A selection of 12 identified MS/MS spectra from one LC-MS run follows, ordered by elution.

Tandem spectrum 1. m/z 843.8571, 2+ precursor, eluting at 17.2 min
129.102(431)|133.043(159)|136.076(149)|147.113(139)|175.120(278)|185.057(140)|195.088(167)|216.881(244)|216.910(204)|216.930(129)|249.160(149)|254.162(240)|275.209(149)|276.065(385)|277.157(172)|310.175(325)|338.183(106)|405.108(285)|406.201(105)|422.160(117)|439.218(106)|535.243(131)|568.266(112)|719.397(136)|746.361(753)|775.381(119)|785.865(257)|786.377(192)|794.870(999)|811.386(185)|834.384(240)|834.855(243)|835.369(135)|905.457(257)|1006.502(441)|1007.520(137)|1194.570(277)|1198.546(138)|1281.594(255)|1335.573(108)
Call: C(cam)DESGMTGESDEIKK with an M+1 precursor
Probability: 99%
Lower-ranked matches: -
Intensity explained: 34%; Protein's organism: Giardia duodenalis
Annotation: 147.113 = y1, 275.209 = y2, 719.397 = y6, 905.457 = y8, 1006.502 = y9, 1194.570 = y11, 1281.594 = y12, 276.065 = b2, 405.108 = b3, 129.102 = y1-H2O, 133.043 = a1, 834.855 = p-NH3²⁺

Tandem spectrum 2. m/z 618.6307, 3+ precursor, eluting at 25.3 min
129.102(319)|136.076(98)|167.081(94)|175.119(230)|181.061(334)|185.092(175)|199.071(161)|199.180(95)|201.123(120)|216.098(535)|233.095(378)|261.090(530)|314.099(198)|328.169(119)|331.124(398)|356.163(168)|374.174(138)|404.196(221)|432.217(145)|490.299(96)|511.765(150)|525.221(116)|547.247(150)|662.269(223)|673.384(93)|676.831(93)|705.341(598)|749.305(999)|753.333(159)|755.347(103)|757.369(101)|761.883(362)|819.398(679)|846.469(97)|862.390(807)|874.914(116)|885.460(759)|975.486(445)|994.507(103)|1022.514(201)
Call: SQDLGC(cam)GLHPDRLPC(cam)K with an M+1 precursor
Probability: 99%
Lower-ranked matches: -
Intensity explained: 45%; Protein's organism: Giardia duodenalis
Annotation: 404.196 = y3, 673.384 = y5, 885.460 = y7, 1022.514 = y8, 511.765 = y8²⁺, 676.831 = y11²⁺, 705.341 = y12²⁺, 761.883 = y13²⁺, 819.398 = y14²⁺, 216.098 = b2, 331.124 = b3, 129.102 = y1-H2O, 874.914 = y15-NH3²⁺, 199.071 = b2-NH3, 314.099 = b3-NH3

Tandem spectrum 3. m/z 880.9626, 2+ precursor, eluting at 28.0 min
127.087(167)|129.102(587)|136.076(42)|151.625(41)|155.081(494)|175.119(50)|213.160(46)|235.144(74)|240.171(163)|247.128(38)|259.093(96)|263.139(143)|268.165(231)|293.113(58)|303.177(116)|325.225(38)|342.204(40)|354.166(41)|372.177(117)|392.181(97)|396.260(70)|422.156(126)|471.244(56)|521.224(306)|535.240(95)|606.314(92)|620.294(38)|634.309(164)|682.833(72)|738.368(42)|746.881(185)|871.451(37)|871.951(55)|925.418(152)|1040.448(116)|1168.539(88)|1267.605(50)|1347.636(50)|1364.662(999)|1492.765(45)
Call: GPIKPVKDFMNTEQR with an M+1 precursor
Probability: 99%
Lower-ranked matches: -
Intensity explained: 61%; Protein's organism: Giardia duodenalis
Annotation: 175.119 = y1, 303.177 = y2, 925.418 = y7, 1040.448 = y8, 1168.539 = y9, 1267.605 = y10, 634.309 = y10²⁺, 1364.662 = y11, 682.833 = y11²⁺, 1492.765 = y12, 746.881 = y12²⁺, 155.081 = b2, 268.165 = b3, 396.260 = b4, 1347.636 = y11-NH3, 738.368 = y12-NH3²⁺, 127.087 = a2, 240.171 = a3, 871.451 = p-H2O²⁺, 871.951 = p-NH3²⁺, 325.225 = internal KPV

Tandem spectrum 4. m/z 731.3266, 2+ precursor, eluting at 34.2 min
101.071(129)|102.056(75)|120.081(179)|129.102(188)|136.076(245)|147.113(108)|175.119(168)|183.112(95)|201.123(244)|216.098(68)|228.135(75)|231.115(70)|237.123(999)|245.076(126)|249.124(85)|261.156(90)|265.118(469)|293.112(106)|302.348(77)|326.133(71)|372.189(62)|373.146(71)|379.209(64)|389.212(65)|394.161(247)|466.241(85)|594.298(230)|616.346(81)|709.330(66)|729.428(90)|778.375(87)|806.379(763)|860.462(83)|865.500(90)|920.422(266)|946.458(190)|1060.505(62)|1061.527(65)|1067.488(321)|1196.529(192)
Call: TYEFNPDQSFGR with an M+1 precursor
Probability: 99%
Lower-ranked matches: -
Intensity explained: 68%; Protein's organism: Giardia duodenalis
Annotation: 175.119 = y1, 379.209 = y3, 466.241 = y4, 594.298 = y5, 709.330 = y6, 806.379 = y7, 920.422 = y8, 1067.488 = y9, 1196.529 = y10, 265.118 = b2, 394.161 = b3, 237.123 = a2, 216.098 = internal QS, 293.112 = internal YE, 101.071 = immonium Q, 102.056 = immonium E, 120.081 = immonium F, 136.076 = immonium Y

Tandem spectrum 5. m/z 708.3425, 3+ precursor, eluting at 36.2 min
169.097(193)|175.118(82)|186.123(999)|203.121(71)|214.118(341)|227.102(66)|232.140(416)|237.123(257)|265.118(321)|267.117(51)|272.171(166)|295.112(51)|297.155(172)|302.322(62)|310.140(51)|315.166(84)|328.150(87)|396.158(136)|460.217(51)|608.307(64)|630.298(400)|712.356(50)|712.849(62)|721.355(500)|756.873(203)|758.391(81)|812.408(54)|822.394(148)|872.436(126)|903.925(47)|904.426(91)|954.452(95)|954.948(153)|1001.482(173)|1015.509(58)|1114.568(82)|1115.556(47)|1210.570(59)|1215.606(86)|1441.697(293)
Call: NVTYMAPETIENKPWDGR with an M+2 precursor
Probability: 99%
Lower-ranked matches: -
Intensity explained: 92%
Annotation: 175.118 = y1, 232.140 = y2, 630.298 = y5, 758.391 = y6, 872.436 = y7, 1001.482 = y8, 1114.568 = y9, 1215.606 = y10, 608.307 = y10²⁺, 1441.697 = y12, 721.355 = y12²⁺, 756.873 = y13²⁺, 822.394 = y14²⁺, 903.925 = y15²⁺, 954.452 = y16²⁺, 214.118 = b2, 315.166 = b3, 712.356 = y12-H2O²⁺, 712.849 = y12-NH3²⁺, 297.155 = b3-H2O, 460.217 = b4-H2O, 186.123 = a2, 169.097 = internal AP, 227.102 = internal PE, 237.123 = internal TY-CO, 265.118 = internal TY, 267.117 = internal YM-CO, 295.112 = internal YM, 310.140 = internal PET-H2O, 328.150 = internal PET, 396.158 = internal TYM, 904.426 = y15²⁺ 13C, 954.948 = y16²⁺ 13C

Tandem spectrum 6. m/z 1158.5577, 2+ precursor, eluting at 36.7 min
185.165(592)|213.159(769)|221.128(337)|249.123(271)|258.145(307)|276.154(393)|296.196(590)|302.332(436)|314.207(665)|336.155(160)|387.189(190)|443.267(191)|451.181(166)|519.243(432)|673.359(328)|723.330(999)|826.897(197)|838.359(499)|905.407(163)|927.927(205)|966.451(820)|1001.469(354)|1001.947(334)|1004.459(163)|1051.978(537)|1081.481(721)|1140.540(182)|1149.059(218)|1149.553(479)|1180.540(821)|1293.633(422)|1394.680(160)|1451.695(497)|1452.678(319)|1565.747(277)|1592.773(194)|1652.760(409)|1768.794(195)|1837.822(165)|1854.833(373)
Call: VLTFSDSNGTIVDKDGFNEEK with an M+1 precursor
Probability: 99%
Lower-ranked matches: -
Intensity explained: 87%
Annotation: 276.154 = y2, 519.243 = y4, 723.330 = y6, 838.359 = y7, 966.451 = y8, 1081.481 = y9, 1180.540 = y10, 1293.633 = y11, 1394.680 = y12, 1451.695 = y13, 1565.747 = y14, 1652.760 = y15, 826.897 = y15²⁺, 1854.833 = y17, 927.927 = y17²⁺, 1001.469 = y18²⁺, 1051.978 = y19²⁺, 213.159 = b2, 314.207 = b3, 1592.773 = b15, 258.145 = y2-H2O, 387.189 = y3-H2O, 1837.822 = y17-NH3, 296.196 = b3-H2O, 443.267 = b4-H2O, 1004.459 = b10-H2O, 185.165 = a2, 1149.059 = p-H2O²⁺, 1149.553 = p-NH3²⁺, 221.128 = internal TF-CO, 249.123 = internal TF, 336.155 = internal TFS, 451.181 = internal TFSD

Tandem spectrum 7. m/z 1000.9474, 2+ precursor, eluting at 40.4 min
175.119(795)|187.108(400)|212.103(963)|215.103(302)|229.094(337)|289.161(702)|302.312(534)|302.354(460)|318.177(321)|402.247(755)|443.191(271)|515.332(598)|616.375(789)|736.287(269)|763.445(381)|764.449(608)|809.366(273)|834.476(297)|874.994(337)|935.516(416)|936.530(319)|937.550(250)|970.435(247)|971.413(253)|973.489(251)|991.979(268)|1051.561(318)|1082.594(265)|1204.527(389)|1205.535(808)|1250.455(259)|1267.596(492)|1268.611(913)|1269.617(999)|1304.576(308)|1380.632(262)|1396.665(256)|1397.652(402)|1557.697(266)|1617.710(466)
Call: DVNNC(cam)QGC(cam)DTAFTLLNR with an M+3 precursor
Probability: 95%
Lower-ranked matches: -
Intensity explained: 38%
Annotation: 175.119 = y1, 289.161 = y2, 402.247 = y3, 515.332 = y4, 616.375 = y5, 763.445 = y6, 834.476 = y7, 935.516 = y8, 1267.596 = y11, 215.103 = b2, 443.191 = b4, 187.108 = a2, 764.449 = y6 13C

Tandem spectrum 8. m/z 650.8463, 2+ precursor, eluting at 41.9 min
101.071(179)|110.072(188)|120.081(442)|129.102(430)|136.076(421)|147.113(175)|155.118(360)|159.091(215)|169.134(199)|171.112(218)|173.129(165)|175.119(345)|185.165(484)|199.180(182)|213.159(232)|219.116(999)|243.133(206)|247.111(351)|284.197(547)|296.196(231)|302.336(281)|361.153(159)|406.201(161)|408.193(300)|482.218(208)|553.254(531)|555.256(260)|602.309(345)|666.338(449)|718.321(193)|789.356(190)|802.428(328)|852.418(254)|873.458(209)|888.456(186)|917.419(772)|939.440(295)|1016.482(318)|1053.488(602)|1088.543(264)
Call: LGIVGAAYFC(cam)TK with an M+1 precursor
Probability: 99%
Lower-ranked matches: -
Intensity explained: 33%
Annotation: 147.113 = y1, 408.193 = y3, 555.256 = y4, 718.321 = y5, 789.356 = y6, 917.419 = y8, 1016.482 = y9, 171.112 = b2, 284.197 = b3, 129.102 = y1-H2O, 120.081 = immonium F, 136.076 = immonium Y

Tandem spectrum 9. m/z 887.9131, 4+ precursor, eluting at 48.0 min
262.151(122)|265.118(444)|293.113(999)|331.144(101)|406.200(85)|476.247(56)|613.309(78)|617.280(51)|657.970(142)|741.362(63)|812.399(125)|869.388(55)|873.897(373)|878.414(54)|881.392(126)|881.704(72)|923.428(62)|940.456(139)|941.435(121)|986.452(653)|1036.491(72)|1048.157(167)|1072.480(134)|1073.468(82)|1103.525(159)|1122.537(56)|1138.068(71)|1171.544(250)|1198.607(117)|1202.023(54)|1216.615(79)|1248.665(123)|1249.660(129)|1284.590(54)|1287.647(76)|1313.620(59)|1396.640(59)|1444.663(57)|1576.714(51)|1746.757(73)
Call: YEIPEFDTHTLMVPGAPC(cam)SDALYQAQHEATR with an M+1 precursor
Probability: 90%
Lower-ranked matches: -
Intensity explained: 70%; Protein's organism: Giardia duodenalis
Annotation: 476.247 = y4, 613.309 = y5, 741.362 = y6, 812.399 = y7, 940.456 = y8, 1103.525 = y9, 1216.615 = y10, 1287.647 = y11, 1746.757 = y15, 873.897 = y15²⁺, 986.452 = y18²⁺, 657.970 = y18³⁺, 1048.157 = y28³⁺, 293.113 = b2, 406.200 = b3, 617.280 = b10²⁺, 1576.714 = b13, 1073.468 = b19²⁺, 923.428 = y8-NH3, 1198.607 = y10-H2O, 265.118 = a2

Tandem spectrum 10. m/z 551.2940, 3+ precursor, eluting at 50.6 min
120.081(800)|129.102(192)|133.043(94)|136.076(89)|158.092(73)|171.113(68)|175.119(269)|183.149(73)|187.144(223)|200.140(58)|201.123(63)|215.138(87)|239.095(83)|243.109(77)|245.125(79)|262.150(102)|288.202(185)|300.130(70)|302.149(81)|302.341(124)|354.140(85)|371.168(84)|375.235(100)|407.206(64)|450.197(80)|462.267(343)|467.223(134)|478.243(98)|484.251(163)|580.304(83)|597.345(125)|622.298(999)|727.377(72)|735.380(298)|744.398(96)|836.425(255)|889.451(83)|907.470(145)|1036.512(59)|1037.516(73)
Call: IGNQALFATIC(cam)SLSR with an M+1 precursor
Probability: 99%
Lower-ranked matches: -
Intensity explained: 79%
Annotation: 175.119 = y1, 262.150 = y2, 375.235 = y3, 462.267 = y4, 622.298 = y5, 735.380 = y6, 836.425 = y7, 907.470 = y8, 171.113 = b2, 484.251 = b5, 744.398 = b7, 158.092 = y1-NH3, 245.125 = y2-NH3, 889.451 = y8-H2O, 1036.512 = y9-H2O, 1037.516 = y9-NH3, 467.223 = b5-NH3, 580.304 = b6-NH3, 727.377 = b7-NH3, 187.144 = internal TI-CO, 201.123 = internal SL, 215.138 = internal TI, 243.109 = internal NQ, 300.130 = internal GNQ, 371.168 = internal GNQA, 120.081 = immonium F, 133.043 = immonium C(cam)

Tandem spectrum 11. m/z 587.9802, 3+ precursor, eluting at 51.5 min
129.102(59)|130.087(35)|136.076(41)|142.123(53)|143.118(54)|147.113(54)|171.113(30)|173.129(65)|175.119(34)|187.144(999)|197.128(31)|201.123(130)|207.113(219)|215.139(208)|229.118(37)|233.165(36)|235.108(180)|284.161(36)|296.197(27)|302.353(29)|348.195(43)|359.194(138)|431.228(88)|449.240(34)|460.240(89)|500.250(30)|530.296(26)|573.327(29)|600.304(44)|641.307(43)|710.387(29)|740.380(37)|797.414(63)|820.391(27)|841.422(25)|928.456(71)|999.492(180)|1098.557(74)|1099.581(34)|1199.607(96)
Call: TISFLTVAMSHITPDK with an M+1 precursor
Probability: 99%
Lower-ranked matches: -
Intensity explained: 87%
Annotation: 147.113 = y1, 359.194 = y3, 460.240 = y4, 573.327 = y5, 710.387 = y6, 797.414 = y7, 928.456 = y8, 999.492 = y9, 500.250 = y9²⁺, 1098.557 = y10, 1199.607 = y11, 600.304 = y11²⁺, 215.139 = b2, 449.240 = b4, 129.102 = y1-H2O, 130.087 = y1-NH3, 197.128 = b2-H2O, 284.161 = b3-H2O, 431.228 = b4-H2O, 187.144 = a2, 143.118 = internal VA-CO, 171.113 = internal VA, 173.129 = internal IS-CO, 201.123 = internal IS, 207.113 = internal SF-CO, 235.108 = internal SF, 348.195 = internal ISF

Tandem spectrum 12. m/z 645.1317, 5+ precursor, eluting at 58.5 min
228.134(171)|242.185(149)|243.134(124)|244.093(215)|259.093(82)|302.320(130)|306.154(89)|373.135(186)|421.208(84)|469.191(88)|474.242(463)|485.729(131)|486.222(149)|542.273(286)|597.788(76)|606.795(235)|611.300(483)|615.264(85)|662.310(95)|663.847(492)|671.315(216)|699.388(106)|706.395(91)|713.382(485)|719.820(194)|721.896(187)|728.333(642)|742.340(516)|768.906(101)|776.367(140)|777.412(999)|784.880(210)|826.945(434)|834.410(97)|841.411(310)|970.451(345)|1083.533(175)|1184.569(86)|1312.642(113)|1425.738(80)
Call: LKEELDALREEVQVLNEELEVMHGQNR with an M+1 precursor
Probability: 99%
Lower-ranked matches: -
Intensity explained: 89%
Annotation: 474.242 = y4, 611.300 = y5, 306.154 = y5²⁺, 742.340 = y6, 841.411 = y7, 421.208 = y7²⁺, 970.451 = y8, 485.729 = y8²⁺, 1083.533 = y9, 542.273 = y9²⁺, 606.795 = y10²⁺, 671.315 = y11²⁺, 728.333 = y12²⁺, 784.880 = y13²⁺, 834.410 = y14²⁺, 242.185 = b2, 663.847 = b11²⁺, 713.382 = b12²⁺, 777.412 = b13²⁺, 826.945 = b14²⁺, 597.788 = y10-H2O²⁺, 662.310 = y11-H2O²⁺, 719.820 = y12-NH3²⁺, 776.367 = y13-NH3²⁺, 228.134 = internal VQ, 243.134 = internal EL, 244.093 = internal NE, 259.093 = internal EE, 373.135 = internal NEE, 486.222 = internal EEVQ

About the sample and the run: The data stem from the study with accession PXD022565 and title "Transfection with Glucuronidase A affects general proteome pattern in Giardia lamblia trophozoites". Organism(s): Giardia duodenalis assemblage B. Recorded for this sample: strain: WBC6; material: trophozoites; genotype: wild type (untransfected); medium: modified TYI-S-33. The proteins were cleaved with trypsin. Setup: Q Exactive HF, HCD.